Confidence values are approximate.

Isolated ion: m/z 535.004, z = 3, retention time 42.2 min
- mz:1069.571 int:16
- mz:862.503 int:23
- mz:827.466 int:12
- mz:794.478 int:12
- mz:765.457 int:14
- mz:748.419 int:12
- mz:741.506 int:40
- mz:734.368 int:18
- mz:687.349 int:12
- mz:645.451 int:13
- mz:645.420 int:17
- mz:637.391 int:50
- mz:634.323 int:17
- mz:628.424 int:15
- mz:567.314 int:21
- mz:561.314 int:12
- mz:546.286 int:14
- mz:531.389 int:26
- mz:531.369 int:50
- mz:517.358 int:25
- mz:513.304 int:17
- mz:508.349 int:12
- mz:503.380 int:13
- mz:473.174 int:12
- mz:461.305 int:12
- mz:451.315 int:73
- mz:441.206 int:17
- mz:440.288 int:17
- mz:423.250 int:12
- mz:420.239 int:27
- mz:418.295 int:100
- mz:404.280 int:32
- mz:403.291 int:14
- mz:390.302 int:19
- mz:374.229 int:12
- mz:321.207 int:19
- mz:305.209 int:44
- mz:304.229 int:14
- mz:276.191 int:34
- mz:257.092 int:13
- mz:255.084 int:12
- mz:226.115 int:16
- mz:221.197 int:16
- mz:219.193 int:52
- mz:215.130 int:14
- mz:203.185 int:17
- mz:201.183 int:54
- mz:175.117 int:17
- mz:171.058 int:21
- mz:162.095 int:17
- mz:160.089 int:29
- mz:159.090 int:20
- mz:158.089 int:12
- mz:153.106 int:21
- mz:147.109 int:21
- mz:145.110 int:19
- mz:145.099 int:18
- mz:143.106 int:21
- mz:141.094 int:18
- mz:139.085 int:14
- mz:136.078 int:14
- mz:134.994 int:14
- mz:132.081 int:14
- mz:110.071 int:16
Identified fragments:
y1 +K[iTRAQ8plex]	451.315
y2 +W	637.391
y3 +Q	765.457
y4 +P	862.503
b1 +[iTRAQ8plex]-I	418.295
b2 +I	531.389
b3 +P	628.424
b4 +L	741.506
y3-NH3	748.419
y4-NH3++	423.250
a1	390.302
a2	503.380
immonium W	159.090
cleaved tag	305.209
Assignment: [iTRAQ8plex]-IIPLPQWK[iTRAQ8plex] (90%)
Modifications: an iTRAQ 8-plex tag on the N-terminus and an iTRAQ 8-plex tag on K8
Calculated mass: 1602.0119 Da
Explained intensity: 32%
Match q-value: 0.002
Protein match: SAGA-associated factor 29 (Sgf29, Q9DA08)
Protein's organism: Mus musculus
Precursor neutral mass: 1601.990 Da
Residues the ladder does not order: none

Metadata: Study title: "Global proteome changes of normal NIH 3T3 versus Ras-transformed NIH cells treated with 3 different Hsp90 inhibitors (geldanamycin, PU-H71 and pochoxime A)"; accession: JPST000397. organism=Mus musculus. Recorded for this sample: material: cultured fibroblast cells; time: 24 h treatment; medium: DMEM with 10% fetal bovine serum; mixed in run: normal NIH-3T3 and Ras-transformed NIH-3T3 cells treated with vehicle (DMSO), geldanamycin, PU-H71 or pochoxime A. The protein sample was treated with trypsin for digestion. Mass spectrometer used: TripleTOF 5600.